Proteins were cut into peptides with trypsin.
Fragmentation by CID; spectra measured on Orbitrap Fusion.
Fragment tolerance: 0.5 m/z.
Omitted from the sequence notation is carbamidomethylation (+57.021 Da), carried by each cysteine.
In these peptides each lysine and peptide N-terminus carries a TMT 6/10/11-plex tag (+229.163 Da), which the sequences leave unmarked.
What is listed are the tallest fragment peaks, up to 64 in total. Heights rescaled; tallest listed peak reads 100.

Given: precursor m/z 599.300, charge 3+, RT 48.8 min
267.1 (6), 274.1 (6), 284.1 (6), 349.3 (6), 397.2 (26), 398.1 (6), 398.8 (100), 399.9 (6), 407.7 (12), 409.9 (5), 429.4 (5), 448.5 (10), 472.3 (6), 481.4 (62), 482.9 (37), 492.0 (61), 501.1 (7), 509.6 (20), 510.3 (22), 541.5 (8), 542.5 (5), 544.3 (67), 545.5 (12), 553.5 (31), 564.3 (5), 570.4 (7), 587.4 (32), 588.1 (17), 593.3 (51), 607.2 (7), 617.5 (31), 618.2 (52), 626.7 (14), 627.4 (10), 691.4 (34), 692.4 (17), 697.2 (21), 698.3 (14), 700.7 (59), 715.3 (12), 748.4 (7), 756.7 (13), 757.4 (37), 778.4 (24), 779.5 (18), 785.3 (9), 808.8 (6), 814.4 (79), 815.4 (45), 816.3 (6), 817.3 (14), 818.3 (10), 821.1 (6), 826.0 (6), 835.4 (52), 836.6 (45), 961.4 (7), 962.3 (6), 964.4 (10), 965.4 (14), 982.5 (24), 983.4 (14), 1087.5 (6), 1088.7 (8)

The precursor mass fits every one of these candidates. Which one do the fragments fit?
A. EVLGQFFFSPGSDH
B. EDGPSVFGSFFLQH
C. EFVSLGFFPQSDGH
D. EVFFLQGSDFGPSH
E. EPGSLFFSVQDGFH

Best fit: B

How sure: 99%
Peaks accounted for: 267.1 y2-NH3, 284.1 y2, 397.2 y3, 398.1 y3 iso1, 472.3 b7-H2O++, 481.4 b7++, 492.0 y8++, 509.6 b8++, 541.5 y9++, 544.3 y4, 545.5 y4 iso1, 553.5 b9++, 593.3 prec-H2O+++, 626.7 b10++, 691.4 y5, 692.4 y5 iso1, 700.7 b11++, 715.3 b5, 778.4 y6, 814.4 b6, 815.4 b6 iso1, 821.1 b13++, 835.4 y7, 961.4 b7, 964.4 y8-H2O, 982.5 y8, 983.4 y8 iso1, 1087.5 b9-H2O